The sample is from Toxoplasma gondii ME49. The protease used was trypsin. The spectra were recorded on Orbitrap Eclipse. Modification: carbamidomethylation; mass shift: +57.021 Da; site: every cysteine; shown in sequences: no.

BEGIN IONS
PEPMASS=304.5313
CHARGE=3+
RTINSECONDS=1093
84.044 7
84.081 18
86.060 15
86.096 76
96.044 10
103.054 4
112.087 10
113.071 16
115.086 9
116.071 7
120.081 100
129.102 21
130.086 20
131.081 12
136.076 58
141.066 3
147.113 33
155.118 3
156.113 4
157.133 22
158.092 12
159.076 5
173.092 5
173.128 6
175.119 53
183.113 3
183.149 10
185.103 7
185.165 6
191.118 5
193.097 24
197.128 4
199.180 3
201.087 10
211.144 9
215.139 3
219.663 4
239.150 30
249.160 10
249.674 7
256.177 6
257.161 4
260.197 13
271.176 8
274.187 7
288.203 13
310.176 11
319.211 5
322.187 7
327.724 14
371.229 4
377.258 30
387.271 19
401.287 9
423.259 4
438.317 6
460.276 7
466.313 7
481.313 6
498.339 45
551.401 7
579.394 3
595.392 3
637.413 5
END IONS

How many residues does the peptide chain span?
8 residues in total.

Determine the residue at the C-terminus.
Arginine, symbol R.

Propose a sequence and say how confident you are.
{"GTVRPLLR": "99%"}

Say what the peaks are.
ion	m/z
y1	175.119
y2	288.203
y3	401.287
y4	498.339
y4^2	249.674
y5^2	327.724
y6^2	377.258
b2	159.076
y1-NH3	158.092
y2-NH3	271.176
y4-NH3	481.313
y5-NH3	637.413
y5-NH3^2	319.211
b2-H2O	141.066
a2	131.081
VRPL internal	466.313
immonium L/I	86.096
immonium R-NH3	112.087

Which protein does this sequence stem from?
Sas10 C-terminal domain-containing protein (TGME49_316900, S8EQE2), residues 292 to 299.

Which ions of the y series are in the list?
y1, y2, y3, y4, y5 and y6.

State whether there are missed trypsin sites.
No missed sites.

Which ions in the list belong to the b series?
b2.